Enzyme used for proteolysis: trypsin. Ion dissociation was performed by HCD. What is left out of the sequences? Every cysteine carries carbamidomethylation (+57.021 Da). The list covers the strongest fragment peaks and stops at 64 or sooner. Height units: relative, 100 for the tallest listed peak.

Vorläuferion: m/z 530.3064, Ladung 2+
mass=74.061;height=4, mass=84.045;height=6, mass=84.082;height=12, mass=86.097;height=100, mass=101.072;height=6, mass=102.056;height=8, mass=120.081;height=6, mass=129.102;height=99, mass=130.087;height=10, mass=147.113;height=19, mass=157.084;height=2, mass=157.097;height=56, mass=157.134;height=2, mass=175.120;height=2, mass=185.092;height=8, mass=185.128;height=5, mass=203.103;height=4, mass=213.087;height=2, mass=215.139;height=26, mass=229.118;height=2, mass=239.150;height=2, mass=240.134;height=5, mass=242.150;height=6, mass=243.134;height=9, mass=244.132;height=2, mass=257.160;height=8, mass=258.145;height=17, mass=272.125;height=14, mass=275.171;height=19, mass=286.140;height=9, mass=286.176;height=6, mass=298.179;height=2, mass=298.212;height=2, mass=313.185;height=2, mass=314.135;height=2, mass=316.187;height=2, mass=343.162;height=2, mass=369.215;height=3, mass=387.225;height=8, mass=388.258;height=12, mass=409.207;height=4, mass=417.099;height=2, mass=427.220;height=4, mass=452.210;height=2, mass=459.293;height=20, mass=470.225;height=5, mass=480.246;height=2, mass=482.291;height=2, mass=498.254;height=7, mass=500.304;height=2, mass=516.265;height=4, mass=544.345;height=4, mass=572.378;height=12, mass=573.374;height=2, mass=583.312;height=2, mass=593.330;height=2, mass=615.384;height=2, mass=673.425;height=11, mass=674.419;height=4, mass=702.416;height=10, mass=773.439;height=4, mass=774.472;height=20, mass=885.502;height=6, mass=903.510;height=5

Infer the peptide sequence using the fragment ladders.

The precursor at m/z 530.3064, charge 2+, has a neutral mass of 1058.598 Da.

Start at 19.018 (water plus a proton) and follow the y series from the C-terminus:
y1 147.113: +128.095 = K
y2 275.171: +128.058 = Q
y3 388.258: +113.087 = L/I
y4 459.293: +71.035 = A
y5 572.378: +113.085 = L/I
y6 673.425: +101.047 = T
y7 774.472: +101.047 = T
y8 903.510: +129.038 = E
From the final y ion to the whole peptide (MH+): 156.10 = a gap (could be R, or G + V, in either order)

Stepping through the b ions from the N-terminus, beginning from a proton (1.007):
b(n) 157.097: +156.090 = a gap (could be R, or G + V, in either order)
b(n) 286.140: +129.043 = E

What the steps support is <gap 156.090>ETTLALQK; they leave the rest open. L is written for L/I.

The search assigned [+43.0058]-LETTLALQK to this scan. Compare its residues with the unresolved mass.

Gap 156.090 -> [+43.0058]-L (156.090)
The peptide's calculated mass is 1058.597 Da.

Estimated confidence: 0.99
Fragment assignments:
* 147.113 = y1
* 275.171 = y2
* 388.258 = y3
* 459.293 = y4
* 572.378 = y5
* 673.425 = y6
* 774.472 = y7
* 903.510 = y8
* 157.097 = b1
* 286.140 = b2
* 130.087 = y1-NH3
* 257.160 = y2-H2O
* 885.502 = y8-H2O
* 470.225 = b4-H2O
* 583.312 = b5-H2O
* 129.102 = a1
* 258.145 = a2
* 157.134 = internal LA-CO
* 185.092 = internal TT-H2O
* 185.128 = internal LA
* 203.103 = internal TT
* 215.139 = internal TL
* 242.150 = internal LQ
* 286.176 = internal TLA
* 298.179 = internal TTL-H2O
* 298.212 = internal LAL
* 313.185 = internal ALQ
* 316.187 = internal TTL
* 387.225 = internal TTLA
* 74.061 = imm. T
* 84.045 = imm. E-H2O
* 84.082 = imm. K-NH3
* 86.097 = imm. L/I
* 101.072 = imm. Q
* 102.056 = imm. E